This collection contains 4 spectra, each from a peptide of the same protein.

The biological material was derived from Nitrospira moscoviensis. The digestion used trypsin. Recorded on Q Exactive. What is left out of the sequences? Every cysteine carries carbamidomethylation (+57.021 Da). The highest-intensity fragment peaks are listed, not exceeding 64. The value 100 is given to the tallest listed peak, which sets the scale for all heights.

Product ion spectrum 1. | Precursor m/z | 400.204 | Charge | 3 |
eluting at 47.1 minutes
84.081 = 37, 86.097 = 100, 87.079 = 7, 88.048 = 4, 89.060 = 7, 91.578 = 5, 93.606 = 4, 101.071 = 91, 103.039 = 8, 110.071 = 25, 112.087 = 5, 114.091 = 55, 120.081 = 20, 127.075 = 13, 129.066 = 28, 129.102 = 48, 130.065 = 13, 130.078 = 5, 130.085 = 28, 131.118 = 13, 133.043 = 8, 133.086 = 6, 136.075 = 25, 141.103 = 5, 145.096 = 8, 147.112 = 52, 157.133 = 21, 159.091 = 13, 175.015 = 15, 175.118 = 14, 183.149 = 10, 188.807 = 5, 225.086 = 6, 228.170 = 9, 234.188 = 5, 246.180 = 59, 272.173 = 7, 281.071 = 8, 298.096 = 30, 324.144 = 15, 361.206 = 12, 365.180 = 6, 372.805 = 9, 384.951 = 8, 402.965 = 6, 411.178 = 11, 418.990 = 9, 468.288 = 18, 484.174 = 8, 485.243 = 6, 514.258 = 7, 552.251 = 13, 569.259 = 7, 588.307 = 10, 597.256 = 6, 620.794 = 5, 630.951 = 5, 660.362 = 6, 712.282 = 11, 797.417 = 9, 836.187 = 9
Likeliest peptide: GALCHWIDVK (0.99)
Ions assigned: 86.097 = immonium L/I | 101.071 = a2 | 246.180 = y2 | 147.112 = y1 | 129.102 = y1-H2O | 84.081 = immonium K-NH3 | 298.096 = int. CH | 130.085 = y1-NH3 | 129.066 = b2 | 110.071 = immonium H | 324.144 = int. HW | 552.251 = int. HWID | 159.091 = immonium W | 361.206 = y3 | 411.178 = int. LCH | 228.170 = y2-H2O | 797.417 = y6 | 484.174 = int. CHW | 133.043 = immonium C(cam) | 660.362 = y5 | 597.256 = int. LCHW

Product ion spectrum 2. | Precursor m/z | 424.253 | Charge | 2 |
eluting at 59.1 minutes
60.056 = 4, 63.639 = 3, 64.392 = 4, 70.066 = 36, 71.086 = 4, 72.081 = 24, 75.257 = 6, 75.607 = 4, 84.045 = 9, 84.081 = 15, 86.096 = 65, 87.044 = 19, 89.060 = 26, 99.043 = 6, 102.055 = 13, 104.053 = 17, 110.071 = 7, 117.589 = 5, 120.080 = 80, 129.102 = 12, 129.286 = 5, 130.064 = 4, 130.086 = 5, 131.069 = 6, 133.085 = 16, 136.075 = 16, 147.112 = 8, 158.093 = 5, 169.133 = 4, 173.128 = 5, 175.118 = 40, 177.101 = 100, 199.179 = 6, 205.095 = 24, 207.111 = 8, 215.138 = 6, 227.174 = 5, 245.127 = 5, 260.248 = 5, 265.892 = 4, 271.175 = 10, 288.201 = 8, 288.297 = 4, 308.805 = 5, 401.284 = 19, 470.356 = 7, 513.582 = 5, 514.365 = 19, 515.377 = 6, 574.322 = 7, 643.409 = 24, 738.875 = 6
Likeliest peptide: GFEIILR (0.99)
Ions assigned: 177.101 = a2 | 120.080 = immonium F | 86.096 = immonium L/I | 175.118 = y1 | 643.409 = y5 | 205.095 = b2 | 401.284 = y3 | 514.365 = y4 | 102.055 = immonium E | 271.175 = y2-NH3 | 84.045 = immonium E-H2O | 288.201 = y2 | 199.179 = int. II-CO | 227.174 = int. II | 158.093 = y1-NH3

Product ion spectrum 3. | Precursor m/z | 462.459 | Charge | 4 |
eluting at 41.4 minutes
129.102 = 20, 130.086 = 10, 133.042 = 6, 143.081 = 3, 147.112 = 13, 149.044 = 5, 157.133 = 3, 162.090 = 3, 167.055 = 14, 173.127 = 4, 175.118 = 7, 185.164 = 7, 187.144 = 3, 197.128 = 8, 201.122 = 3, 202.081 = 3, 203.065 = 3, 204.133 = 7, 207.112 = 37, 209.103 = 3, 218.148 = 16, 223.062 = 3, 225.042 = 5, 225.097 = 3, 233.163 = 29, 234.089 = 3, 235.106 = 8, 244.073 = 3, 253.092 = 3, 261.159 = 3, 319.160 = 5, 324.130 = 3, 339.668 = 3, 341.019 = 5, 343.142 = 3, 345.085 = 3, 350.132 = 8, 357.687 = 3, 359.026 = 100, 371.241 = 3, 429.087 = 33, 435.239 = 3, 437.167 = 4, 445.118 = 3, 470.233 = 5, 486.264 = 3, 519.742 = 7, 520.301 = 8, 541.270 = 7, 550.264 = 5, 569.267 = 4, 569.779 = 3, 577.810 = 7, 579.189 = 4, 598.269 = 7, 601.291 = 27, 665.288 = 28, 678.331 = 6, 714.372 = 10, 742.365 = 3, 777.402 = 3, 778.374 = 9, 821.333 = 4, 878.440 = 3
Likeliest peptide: SFDSCLVCTVHAHDAK (0.99)
Ions assigned: 207.112 = a2 | 129.102 = y1-H2O | 218.148 = y2 | 147.112 = y1 | 130.086 = y1-NH3 | 235.106 = b2 | 350.132 = b3 | 519.742 = y9(2+) | 541.270 = y5 | 133.042 = immonium C(cam) | 678.331 = y6 | 470.233 = y4 | 437.167 = b4 | 579.189 = b5-H2O | 569.267 = y10(2+) | 777.402 = y7 | 201.122 = y2-NH3 | 878.440 = y8 | 339.668 = y6(2+) | 324.130 = int. AHD

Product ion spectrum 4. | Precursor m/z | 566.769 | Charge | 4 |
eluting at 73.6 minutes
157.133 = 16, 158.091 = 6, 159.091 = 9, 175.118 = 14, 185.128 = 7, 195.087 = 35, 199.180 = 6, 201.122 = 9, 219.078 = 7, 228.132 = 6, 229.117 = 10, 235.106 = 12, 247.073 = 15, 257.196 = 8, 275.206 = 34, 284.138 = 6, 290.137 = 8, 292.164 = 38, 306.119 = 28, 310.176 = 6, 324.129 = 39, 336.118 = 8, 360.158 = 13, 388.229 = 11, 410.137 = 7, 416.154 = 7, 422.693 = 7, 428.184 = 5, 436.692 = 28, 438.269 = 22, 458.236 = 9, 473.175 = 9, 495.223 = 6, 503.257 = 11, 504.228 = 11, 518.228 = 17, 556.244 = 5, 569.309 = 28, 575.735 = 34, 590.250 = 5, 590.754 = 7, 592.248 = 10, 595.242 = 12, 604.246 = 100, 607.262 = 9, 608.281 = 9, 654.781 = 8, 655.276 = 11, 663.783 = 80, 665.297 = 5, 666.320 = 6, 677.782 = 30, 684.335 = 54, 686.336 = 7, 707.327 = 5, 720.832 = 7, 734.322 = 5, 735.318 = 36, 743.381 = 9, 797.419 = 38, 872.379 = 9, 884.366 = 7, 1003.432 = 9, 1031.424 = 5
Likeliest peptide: HGEPWQHYDGFILDMYKK (0.99)
Ions assigned: 604.246 = b10(2+) | 684.335 = y5 | 324.129 = b3 | 797.419 = y6 | 292.164 = int. YK | 735.318 = b6 | 195.087 = b2 | 575.735 = b9(2+) | 275.206 = y2 | 677.782 = b11(2+) | 436.692 = b7(2+) | 569.309 = y4 | 306.119 = b3-H2O | 438.269 = y3 | 518.228 = b8(2+) | 247.073 = int. DM | 360.158 = int. LDM | 595.242 = b10-H2O(2+) | 229.117 = int. LD | 159.091 = immonium W | 872.379 = b7 | 201.122 = int. LD-CO | 607.262 = b5 | 473.175 = int. HYDG | 336.118 = int. YDG | 257.196 = y2-H2O | 416.154 = int. HYD | 410.137 = int. DMY | 219.078 = int. DM-CO | 666.320 = y5-H2O | 284.138 = int. PW | 734.322 = b12(2+) | 707.327 = a6

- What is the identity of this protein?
  Putative NiFe hydrogenase large subunit (NITMOv2_1640, A0A088NAA0).

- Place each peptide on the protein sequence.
  GFEIILR (41-47), HGEPWQHYDGFILDMYKK (369-386), GALCHWIDVK (443-452), SFDSCLVCTVHAHDAK (505-520).

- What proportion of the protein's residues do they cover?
  10% of the protein: 51 of 531 residues.